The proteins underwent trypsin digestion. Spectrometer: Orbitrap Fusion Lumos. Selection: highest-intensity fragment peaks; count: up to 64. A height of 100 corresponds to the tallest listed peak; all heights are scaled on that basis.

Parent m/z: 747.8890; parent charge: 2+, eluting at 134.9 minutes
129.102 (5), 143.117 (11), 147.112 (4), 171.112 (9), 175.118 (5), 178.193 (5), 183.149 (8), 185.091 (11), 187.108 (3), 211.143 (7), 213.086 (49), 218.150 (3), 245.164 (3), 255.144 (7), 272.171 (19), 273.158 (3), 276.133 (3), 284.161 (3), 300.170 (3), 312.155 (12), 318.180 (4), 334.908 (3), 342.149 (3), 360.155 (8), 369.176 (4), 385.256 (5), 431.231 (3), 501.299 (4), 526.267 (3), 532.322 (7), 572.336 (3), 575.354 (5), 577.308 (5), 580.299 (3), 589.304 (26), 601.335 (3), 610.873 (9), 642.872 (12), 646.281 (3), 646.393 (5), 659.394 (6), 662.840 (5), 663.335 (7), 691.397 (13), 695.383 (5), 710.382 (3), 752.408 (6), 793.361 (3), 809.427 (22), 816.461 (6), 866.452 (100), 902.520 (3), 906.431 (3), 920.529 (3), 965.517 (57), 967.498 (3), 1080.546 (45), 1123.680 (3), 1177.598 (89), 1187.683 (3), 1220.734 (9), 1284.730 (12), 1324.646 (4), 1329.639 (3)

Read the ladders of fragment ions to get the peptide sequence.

The precursor m/z of 747.8890 at charge 2+ translates to a neutral mass of 1493.763 Da.

y series, C-terminal end first, starting from the mass of water plus a proton (19.018):
y1 175.118: +156.100 = R
y2 272.171: +97.053 = P
y3 385.256: +113.085 = L/I
y4 532.322: +147.066 = F
y5 695.383: +163.061 = Y
y6 752.408: +57.025 = G
y7 809.427: +57.019 = G
y8 866.452: +57.025 = G
y9 965.517: +99.065 = V
y10 1080.546: +115.029 = D
y11 1177.598: +97.052 = P
Last y -> MH+ (whole peptide): 317.17 = residues left unassigned

The b series goes from the N-terminus, and its starting value is a proton (1.007):
b2 171.112: +170.105 = possibly A + V, or G + L/I
b3 318.180: +147.068 = F

Putting the steps together: [170.105]FPDVGGGYFLPR. This is not a full sequence. Any L could be I.

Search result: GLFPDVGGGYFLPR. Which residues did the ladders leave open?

GL weighs 170.106, for the gap of 170.105.
The peptide's calculated mass is 1493.767 Da.

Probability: 99%
Assigned peaks: 866.452: y8, 1177.598: y11, 965.517: y9, 213.086: internal PD, 1080.546: y10, 589.304: y11²⁺, 809.427: y7, 272.171: y2, 312.155: internal PDV, 185.091: internal PD-CO, 143.117: a2, 171.112: b2, 360.155: internal FPD, 183.149: internal LP-CO, 211.143: internal LP, 532.322: y4, 255.144: y2-NH3, 752.408: y6, 385.256: y3, 662.840: y12²⁺, 175.118: y1, 695.383: y5, 369.176: internal PDVG, 318.180: b3, 580.299: y11-H2O²⁺, 300.170: b3-H2O